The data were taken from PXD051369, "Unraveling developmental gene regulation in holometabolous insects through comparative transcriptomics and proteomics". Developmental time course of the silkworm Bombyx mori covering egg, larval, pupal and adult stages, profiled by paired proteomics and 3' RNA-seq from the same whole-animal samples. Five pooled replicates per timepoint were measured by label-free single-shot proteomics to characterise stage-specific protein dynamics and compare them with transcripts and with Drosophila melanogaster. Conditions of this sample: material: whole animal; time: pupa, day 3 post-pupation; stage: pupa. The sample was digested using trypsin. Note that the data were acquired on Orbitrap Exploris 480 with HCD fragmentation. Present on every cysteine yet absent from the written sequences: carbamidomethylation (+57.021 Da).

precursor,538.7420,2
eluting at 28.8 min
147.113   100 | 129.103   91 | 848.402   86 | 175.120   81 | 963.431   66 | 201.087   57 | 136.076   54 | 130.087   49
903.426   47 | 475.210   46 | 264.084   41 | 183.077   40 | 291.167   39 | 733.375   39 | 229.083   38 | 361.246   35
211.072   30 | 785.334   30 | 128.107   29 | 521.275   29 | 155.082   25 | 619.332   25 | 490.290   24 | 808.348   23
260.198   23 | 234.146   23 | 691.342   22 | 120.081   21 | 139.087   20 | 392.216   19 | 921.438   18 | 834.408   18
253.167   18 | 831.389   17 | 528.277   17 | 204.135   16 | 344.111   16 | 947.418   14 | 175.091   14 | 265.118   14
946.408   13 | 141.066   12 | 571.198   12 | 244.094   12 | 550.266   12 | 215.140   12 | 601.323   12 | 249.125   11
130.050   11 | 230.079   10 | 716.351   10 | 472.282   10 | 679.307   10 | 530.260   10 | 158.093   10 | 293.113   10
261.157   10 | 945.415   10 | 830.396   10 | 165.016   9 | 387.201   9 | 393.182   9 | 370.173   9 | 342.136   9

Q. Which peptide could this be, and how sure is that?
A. (ac)-ADDNEETIK
Confidence: strong
Lower-ranked matches: n/a

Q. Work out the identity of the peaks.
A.
129.103 → y1-H2O
130.087 → y1-NH3
147.113 → y1
201.087 → a2
211.072 → b2-H2O
215.140 → internal TI
229.083 → b2
230.079 → internal DN
244.094 → internal NE
260.198 → y2
344.111 → b3
361.246 → y3
472.282 → y4-H2O
490.290 → y4
601.323 → y5-H2O
619.332 → y5
716.351 → y6-NH3
733.375 → y6
830.396 → y7-H2O
848.402 → y7
945.415 → y8-H2O
946.408 → y8-NH3
947.418 → y8-NH3 isotope
963.431 → y8

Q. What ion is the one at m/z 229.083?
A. At m/z 229.083: b2, corresponding to the first 2 residues (AD), charge 1+.

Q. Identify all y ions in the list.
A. y1, y2, y3, y4, y5, y6, y7 and y8.